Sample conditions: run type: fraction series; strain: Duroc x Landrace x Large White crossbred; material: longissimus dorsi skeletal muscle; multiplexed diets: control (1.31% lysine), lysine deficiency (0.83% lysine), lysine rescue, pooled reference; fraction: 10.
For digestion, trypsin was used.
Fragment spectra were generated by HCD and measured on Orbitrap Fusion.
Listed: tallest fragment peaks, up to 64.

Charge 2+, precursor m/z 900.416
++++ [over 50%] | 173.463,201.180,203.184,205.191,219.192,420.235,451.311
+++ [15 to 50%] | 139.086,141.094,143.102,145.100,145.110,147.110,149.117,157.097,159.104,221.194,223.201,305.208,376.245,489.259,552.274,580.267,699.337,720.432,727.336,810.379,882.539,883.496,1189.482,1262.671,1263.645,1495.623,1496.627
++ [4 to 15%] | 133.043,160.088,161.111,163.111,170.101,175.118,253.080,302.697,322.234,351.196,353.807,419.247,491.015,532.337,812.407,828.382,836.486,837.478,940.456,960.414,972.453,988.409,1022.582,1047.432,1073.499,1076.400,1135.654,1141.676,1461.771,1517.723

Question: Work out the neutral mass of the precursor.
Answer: 1798.817 Da, obtained as 2 × (m/z − 1.00728).

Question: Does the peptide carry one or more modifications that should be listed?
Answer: Yes. Reportable: an iTRAQ 8-plex tag on the N-terminus, carbamidomethylation on C2, carbamidomethylation on C5, carbamidomethylation on C8 and an iTRAQ 8-plex tag on K9.

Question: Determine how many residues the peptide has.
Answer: It contains 9 residues.

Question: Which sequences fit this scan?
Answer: (itraq8)-DC(cam)FTC(cam)SNC(cam)K(itraq8), 99%

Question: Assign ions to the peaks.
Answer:
* 451.31 = y1
* 812.41 = y4
* 972.45 = y5
* 1073.50 = y6
* 420.24 = b1
* 580.27 = b2
* 727.34 = b3
* 828.38 = b4
* 988.41 = b5
* 1189.48 = b7
* 810.38 = b4-H2O
* 552.27 = a2
* 699.34 = a3
* 960.41 = a5
* 133.04 = immonium C(cam)
* 305.21 = intact tag

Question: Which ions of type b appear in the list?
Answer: b1, b2, b3, b4, b5 and b7.

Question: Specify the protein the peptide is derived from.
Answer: Four and a half LIM domains protein 1 (FHL1, A0A8D1I0D6), residues 252 to 260; it is shared, with other genes numbering 3.